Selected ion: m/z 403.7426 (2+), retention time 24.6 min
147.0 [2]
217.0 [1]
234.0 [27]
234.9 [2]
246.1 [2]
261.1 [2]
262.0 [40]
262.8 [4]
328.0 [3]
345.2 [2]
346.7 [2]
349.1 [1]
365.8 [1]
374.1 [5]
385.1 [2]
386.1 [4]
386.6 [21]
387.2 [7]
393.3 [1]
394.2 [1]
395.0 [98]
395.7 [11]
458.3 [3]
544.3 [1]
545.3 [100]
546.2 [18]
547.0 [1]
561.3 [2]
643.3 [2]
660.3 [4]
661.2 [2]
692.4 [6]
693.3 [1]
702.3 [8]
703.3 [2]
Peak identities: 246.1 [y2+ +VK], 345.2 [y3+ +V], 458.3 [y4+ +L], 545.3 [y5+ +S], 692.4 [y6+ +F], 346.7 [y6++], 262.0 [b2+ +NF], 561.3 [b5+ +SLV], 660.3 [b6+ +V], 643.3 [b6-NH3+], 234.0 [a2+], 395.0 [precursor-H2O++], 395.7 [precursor-NH3++], 546.2 [y5+ M+1], 661.2 [b6+ M+1], 693.3 [y6+ M+1]
Suggested sequence: NFSLVVK
Reliability: 0.99
PTMs: none
Calculated mass: 805.4698 Da
Precursor mass error: +1.1 ppm
Intensity explained: 82%
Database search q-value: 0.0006
Residues whose order the peaks leave open: none

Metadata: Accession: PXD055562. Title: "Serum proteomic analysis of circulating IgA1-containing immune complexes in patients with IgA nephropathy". The study asks which serum proteins travel with IgA1 in circulating immune complexes in IgA nephropathy. Serum IgA1 from patients and healthy controls was purified and separated by size exclusion chromatography into three molecular forms: immune complexes, polymeric IgA1 and monomeric IgA1. Each form was proteolytically digested and its proteome profiled by LC-MS. Recorded for this sample: organism: Homo sapiens; material: blood serum; extract: polymeric IgA1 fraction. Protease used: trypsin. What were the spectra measured on? LTQ Orbitrap Velos. Expect fragment mass errors of up to 0.5 m/z.